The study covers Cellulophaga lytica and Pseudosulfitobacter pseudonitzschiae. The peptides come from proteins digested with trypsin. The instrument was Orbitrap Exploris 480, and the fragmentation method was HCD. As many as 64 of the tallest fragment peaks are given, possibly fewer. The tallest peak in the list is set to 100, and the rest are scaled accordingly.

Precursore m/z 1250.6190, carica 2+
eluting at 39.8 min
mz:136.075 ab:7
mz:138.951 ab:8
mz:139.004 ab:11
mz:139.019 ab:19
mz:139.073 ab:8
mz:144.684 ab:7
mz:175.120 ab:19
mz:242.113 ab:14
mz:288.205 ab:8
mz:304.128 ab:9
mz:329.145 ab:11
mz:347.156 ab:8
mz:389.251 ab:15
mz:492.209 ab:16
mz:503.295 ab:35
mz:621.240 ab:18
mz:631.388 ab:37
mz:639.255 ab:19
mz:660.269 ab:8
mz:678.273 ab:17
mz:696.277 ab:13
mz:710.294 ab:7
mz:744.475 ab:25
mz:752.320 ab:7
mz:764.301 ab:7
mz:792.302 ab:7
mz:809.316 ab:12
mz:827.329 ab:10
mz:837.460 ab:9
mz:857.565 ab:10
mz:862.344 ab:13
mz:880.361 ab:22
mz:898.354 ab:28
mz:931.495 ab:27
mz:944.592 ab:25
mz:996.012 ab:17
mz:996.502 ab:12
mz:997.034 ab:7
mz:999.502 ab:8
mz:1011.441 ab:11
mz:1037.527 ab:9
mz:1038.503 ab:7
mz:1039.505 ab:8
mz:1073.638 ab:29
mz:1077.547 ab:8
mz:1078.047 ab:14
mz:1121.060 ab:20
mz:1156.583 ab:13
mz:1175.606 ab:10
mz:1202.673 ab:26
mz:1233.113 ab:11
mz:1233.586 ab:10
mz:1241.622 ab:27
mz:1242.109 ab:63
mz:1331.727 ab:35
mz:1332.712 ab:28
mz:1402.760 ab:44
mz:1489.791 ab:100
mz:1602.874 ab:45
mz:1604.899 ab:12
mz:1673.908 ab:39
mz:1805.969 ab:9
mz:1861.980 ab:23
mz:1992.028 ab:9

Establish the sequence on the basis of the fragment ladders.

The uncharged mass of the precursor at m/z 1250.6190 (2+) is 2499.223 Da.

y series, C-terminal end first, starting from the mass of water plus a proton (19.018):
y1 175.120: +156.102 = R
y2 288.205: +113.085 = L/I
y3 389.251: +101.046 = T
y4 503.295: +114.044 = N
y5 631.388: +128.093 = K
y6 744.475: +113.087 = L/I
y7 857.565: +113.090 = L/I
y8 944.592: +87.027 = S
y9 1073.638: +129.046 = E
y10 1202.673: +129.035 = E
y11 1331.727: +129.054 = E
y12 1402.760: +71.033 = A
y13 1489.791: +87.031 = S
y14 1602.874: +113.083 = L/I
y15 1673.908: +71.034 = A
y17 1861.980: +188.072 = possibly G + M, or S + T
From the last y ion to the intact peptide (MH+): 638.25 = an unread stretch

The b ions, taken from the N-terminus, build up from a proton (1.007):
b ion 347.156: +346.149 = an unread stretch
b ion 639.255: +292.099 = possibly E + Y
b ion 696.277: +57.022 = G
b ion 827.329: +131.052 = M
b ion 898.354: +71.025 = A
b ion 1011.441: +113.087 = L/I

Sequence with mass gaps: <346.149><292.099>GMALSAEEESLLKNTLR. Mass does not tell L from I, so L stands for either.

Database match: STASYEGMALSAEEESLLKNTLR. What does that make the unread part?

- STAS: calculated 346.149, observed 346.149
- YE: calculated 292.106, observed 292.099
Calculated mass 2499.216 Da; observed 2499.223 Da.

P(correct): 0.99
Annotation: 136.075 [Imm-Y] | 175.120 [y1] | 242.113 [b3-H2O] | 288.205 [y2] | 329.145 [b4-H2O] | 347.156 [b4] | 389.251 [y3] | 492.209 [b5-H2O] | 503.295 [y4] | 631.388 [y5] | 639.255 [b6] | 678.273 [b7-H2O] | 696.277 [b7] | 744.475 [y6] | 809.316 [b8-H2O] | 827.329 [b8] | 837.460 [y15(2+)] | 857.565 [y7] | 880.361 [b9-H2O] | 898.354 [b9] | 931.495 [y17(2+)] | 944.592 [y8] | 996.012 [y18(2+)] | 1011.441 [b10] | 1073.638 [y9] | 1077.547 [y19(2+)] | 1078.047 [y19(2+) 13C] | 1121.060 [y20(2+)] | 1156.583 [y21(2+)] | 1202.673 [y10] | 1241.622 [precursor-H2O(2+)] | 1242.109 [precursor-NH3(2+)] | 1331.727 [y11] | 1402.760 [y12] | 1489.791 [y13] | 1602.874 [y14] | 1673.908 [y15] | 1861.980 [y17]